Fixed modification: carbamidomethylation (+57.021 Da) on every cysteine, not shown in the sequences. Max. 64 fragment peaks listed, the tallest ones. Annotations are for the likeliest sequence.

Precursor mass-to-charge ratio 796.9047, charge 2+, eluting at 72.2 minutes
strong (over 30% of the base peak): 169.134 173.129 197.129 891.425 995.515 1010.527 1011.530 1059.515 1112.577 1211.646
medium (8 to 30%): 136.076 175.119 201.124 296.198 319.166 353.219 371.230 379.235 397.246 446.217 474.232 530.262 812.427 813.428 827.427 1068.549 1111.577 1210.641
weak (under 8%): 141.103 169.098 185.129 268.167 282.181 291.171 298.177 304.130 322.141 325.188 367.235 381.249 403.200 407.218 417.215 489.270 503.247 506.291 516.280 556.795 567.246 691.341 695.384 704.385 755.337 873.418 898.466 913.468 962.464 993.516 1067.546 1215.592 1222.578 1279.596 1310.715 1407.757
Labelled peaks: 567.246 (y5) | 891.425 (y8 +PNL) | 446.217 (y8^2) | 962.464 (y9 +A) | 1059.515 (y10 +P) | 530.262 (y10^2) | 1222.578 (y11 +Y) | 1279.596 (y12 +G) | 201.124 (b2 +TV) | 371.230 (b4 +IG) | 503.247 (y5-CH4SO) | 827.427 (y8-CH4SO) | 873.418 (y8-H2O) | 898.466 (y9-CH4SO) | 995.515 (y10-CH4SO) | 296.198 (b3-H2O) | 353.219 (b4-H2O) | 516.280 (b5-H2O) | 173.129 (a2) | 325.188 (internal PNL) | 136.076 (immonium Y)
Peptide: TVIGYPAPNLM(+15.99)DTGK, 0.99
Modified residues: oxidation on M11
Calculated mass: 1591.7916 Da
Protein: Transketolase (tkt, P9WG25)
Protein positions: 267-281
Taxon: Mycobacterium tuberculosis
Precursor neutral mass: 1591.795 Da
Order not fixed by the main ion series: T1-V2, P8-L10, M11-K15
Probable co-eluting peptide: IAPVVTPTPLQPSDR, charge 2, m/z 795.95; its peaks: 175.119 (y1) | 185.129 (b2) | 282.181 (b3) | 381.249 (b4) | 474.232 (y4) | 812.427 (y7) | 1010.527 (y9) | 1111.577 (y10) | 1210.641 (y11)

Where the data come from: The sample is from Mycobacterium tuberculosis H37Rv. For digestion, trypsin was used. Instrument = Orbitrap Eclipse.